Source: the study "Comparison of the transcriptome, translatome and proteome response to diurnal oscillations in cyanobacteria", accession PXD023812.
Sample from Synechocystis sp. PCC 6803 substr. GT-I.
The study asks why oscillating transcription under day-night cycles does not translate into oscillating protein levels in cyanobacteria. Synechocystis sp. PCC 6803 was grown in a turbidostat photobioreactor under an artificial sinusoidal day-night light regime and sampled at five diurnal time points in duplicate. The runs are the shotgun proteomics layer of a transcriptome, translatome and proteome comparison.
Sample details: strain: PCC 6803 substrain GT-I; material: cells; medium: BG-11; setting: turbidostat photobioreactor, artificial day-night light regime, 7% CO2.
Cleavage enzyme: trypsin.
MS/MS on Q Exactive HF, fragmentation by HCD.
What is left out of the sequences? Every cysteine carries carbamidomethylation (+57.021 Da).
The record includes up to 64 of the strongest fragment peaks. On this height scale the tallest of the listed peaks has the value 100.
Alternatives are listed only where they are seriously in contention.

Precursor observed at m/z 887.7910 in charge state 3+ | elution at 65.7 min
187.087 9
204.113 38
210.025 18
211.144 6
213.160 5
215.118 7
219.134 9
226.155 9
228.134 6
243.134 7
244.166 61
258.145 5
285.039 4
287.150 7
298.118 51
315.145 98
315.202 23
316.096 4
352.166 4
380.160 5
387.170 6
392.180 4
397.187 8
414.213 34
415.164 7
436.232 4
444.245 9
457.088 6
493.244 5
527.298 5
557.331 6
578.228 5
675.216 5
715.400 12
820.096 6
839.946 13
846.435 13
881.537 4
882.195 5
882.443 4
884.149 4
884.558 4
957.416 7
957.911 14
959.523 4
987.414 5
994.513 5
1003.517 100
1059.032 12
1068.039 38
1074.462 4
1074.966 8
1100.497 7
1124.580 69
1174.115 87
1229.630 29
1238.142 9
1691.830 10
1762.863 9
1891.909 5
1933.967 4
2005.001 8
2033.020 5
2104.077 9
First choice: WQVLEPTEVRDFTTLMGTLEAPK 99%
Mods: none
Calculated monoisotopic mass: 2660.3520 Da
Explained intensity: 72%
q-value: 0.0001
Protein match: Sll1053 protein (sll1053, P72647)
Species: Synechocystis sp.
Neutral mass: 2660.351 Da
Residues whose order the peaks leave open: P6-E8, V9-T14, G17-T18, P22-K23
Annotated peaks: VL internal = 213.160; y2-H2O = 226.155; QV internal = 228.134; LE internal = 243.134; y2 = 244.166; a2 = 287.150; b2-NH3 = 298.118; b2 = 315.145; y3 = 315.202; b3-NH3 = 397.187; b3 = 414.213; y4 = 444.245; b4 = 527.298; y5 = 557.331; y7 = 715.400; y15^2 = 839.946; y8 = 846.435; y9 = 959.523; y18-H2O^2 = 994.513; y18^2 = 1003.517; y19-H2O^2 = 1059.032; y19^2 = 1068.039; y20^2 = 1124.580; y21^2 = 1174.115; y22-NH3^2 = 1229.630; y22^2 = 1238.142